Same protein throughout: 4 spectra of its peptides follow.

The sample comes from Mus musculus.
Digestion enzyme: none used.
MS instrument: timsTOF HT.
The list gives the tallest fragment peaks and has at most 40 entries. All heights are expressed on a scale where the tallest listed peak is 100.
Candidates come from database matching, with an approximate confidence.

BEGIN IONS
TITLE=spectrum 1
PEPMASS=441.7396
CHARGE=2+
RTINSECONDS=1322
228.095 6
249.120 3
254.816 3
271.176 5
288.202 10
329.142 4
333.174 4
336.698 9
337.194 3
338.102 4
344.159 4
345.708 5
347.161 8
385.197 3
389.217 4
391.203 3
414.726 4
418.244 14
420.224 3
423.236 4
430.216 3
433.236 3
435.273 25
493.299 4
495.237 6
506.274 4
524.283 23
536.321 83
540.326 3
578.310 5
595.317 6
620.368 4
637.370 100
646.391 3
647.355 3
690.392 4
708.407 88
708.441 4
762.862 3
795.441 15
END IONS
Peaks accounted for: 288.20: y2 +RL, 435.27: y3 +F, 536.32: y4 +T, 637.37: y5 +T, 708.41: y6 +A, 795.44: y7 +S, 347.16: b4, 271.18: y2-NH3, 418.24: y3-NH3, 690.39: y6-H2O, 389.22: y7-H2O++, 506.27: int TTFR
First choice: SSATTFRL [99%]

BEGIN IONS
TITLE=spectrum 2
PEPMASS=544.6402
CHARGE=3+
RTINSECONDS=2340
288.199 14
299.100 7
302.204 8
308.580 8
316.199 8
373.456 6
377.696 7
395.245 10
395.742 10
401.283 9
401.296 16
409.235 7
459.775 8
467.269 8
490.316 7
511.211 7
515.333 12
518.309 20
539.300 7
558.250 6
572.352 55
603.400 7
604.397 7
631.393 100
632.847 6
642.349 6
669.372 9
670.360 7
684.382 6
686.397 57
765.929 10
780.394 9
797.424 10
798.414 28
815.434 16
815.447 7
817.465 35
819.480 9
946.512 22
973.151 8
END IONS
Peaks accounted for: 288.20: y2 +LR, 401.28: y3 +L, 515.33: y4 +N, 572.35: y5 +G, 686.40: y6 +N, 815.43: y7 +E, 765.93: y12++, 518.31: b4, 631.39: b5 +L, 316.20: b5++, 817.47: b6 +W, 409.24: b6++, 946.51: b7 +E, 669.37: y6-NH3, 797.42: y7-H2O, 798.41: y7-NH3, 490.32: a4, 603.40: a5
First choice: TFRLLWENGNLLR [99%]

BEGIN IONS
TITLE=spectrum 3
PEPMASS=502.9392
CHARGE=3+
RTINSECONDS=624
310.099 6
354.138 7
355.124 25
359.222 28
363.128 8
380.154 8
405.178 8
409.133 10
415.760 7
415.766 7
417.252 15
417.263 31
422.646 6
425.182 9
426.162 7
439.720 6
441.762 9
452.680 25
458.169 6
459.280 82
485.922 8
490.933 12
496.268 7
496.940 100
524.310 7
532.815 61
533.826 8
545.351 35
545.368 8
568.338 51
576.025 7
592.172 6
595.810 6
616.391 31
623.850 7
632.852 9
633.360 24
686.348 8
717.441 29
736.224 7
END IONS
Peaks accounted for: 417.25: y4, 545.35: y5 +K, 616.39: y6 +A, 717.44: y7 +T, 359.22: y7++, 415.77: y8++ +L, 459.28: y9++ +S, 532.82: y10++ +F, 568.34: y11++ +A, 632.85: y12++ +E, 524.31: y10-NH3++, 623.85: y12-H2O++, 354.14: b3-H2O, 355.12: b3-NH3, 425.18: b4-H2O, 426.16: b4-NH3, 496.94: prec-H2O+++
First choice: QNEAFSLTAKGKGR [99%]

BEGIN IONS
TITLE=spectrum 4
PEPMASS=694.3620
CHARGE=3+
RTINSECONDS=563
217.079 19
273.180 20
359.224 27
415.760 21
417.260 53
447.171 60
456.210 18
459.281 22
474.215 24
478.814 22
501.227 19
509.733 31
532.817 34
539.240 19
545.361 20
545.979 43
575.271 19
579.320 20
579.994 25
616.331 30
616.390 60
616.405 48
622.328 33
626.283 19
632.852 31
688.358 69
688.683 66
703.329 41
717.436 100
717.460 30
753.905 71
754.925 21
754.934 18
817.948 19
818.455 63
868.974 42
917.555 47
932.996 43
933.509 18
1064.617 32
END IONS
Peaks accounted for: 417.26: y4, 545.36: y5 +K, 273.18: y5++, 616.39: y6 +A, 717.44: y7 +T, 359.22: y7++, 415.76: y8++ +L, 917.56: y9 +S, 459.28: y9++, 1064.62: y10 +F, 532.82: y10++, 632.85: y12++ +EA, 753.91: y14++ +QN, 817.95: y15++ +K, 579.32: y16+++ +T, 933.00: y17++ +E, 217.08: b2 +SE, 447.17: b4 +ET, 575.27: b5 +K, 703.33: b6 +Q, 626.28: b11++, 688.36: prec-H2O+++, 688.68: prec-NH3+++
First choice: SEETKQNEAFSLTAKGKGR [99%]

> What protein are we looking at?
Complement C3 (C3, P01027).